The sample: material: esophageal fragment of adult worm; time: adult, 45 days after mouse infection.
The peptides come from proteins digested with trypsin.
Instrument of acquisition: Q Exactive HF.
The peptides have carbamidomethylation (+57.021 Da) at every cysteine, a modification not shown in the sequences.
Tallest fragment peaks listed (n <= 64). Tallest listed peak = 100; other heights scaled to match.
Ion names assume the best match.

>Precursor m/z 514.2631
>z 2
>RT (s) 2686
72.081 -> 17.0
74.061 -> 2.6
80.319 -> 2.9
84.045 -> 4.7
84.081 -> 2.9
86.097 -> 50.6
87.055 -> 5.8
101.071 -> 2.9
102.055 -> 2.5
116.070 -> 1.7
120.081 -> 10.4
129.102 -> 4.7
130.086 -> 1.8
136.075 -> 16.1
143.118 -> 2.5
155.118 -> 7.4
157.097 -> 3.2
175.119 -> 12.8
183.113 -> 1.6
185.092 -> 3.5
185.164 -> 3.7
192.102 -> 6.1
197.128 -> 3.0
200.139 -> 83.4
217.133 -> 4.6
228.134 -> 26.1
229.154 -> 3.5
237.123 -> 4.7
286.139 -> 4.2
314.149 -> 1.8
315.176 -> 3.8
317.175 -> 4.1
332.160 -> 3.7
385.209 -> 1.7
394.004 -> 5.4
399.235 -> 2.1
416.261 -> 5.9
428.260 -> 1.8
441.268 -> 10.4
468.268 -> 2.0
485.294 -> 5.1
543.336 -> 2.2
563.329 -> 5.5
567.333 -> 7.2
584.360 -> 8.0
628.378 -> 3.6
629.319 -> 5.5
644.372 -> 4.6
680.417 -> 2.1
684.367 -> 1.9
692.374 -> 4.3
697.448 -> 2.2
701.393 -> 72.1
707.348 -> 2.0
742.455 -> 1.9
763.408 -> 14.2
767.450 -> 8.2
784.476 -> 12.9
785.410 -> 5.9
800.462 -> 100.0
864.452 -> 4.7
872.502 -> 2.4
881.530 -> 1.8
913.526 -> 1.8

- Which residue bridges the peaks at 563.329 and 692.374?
  The gap amounts to 129.045; the matching residue is glutamate (E) at residue mass 129.043.

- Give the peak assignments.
  y1+ +R: 175.12
y4+ +QFL: 563.33
y5+ +E: 692.37
y6+ +A: 763.41
y7+ +T: 864.45
a2+: 237.12
immonium T: 74.06
immonium E-H2O: 84.05
immonium L/I: 86.10
immonium Q: 101.07
immonium E: 102.06
immonium F: 120.08
immonium Y: 136.08

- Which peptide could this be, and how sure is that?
  YTAEQFLR, probability 85%; YTAEFQLR, probability 10%
These differ by one swap of neighbours.

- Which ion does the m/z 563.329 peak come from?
  mz=563.329; ion=y4+; description=the last 4 residues (QFLR), charge 1+

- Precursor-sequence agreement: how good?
  The calculated m/z is 514.2640, so the error is -1.7 ppm.

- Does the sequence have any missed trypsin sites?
  No, none.

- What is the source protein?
  N-acetyltransferase domain-containing protein (A0A5K4F2M1), residues 184 to 191 (shared; other genes: 1).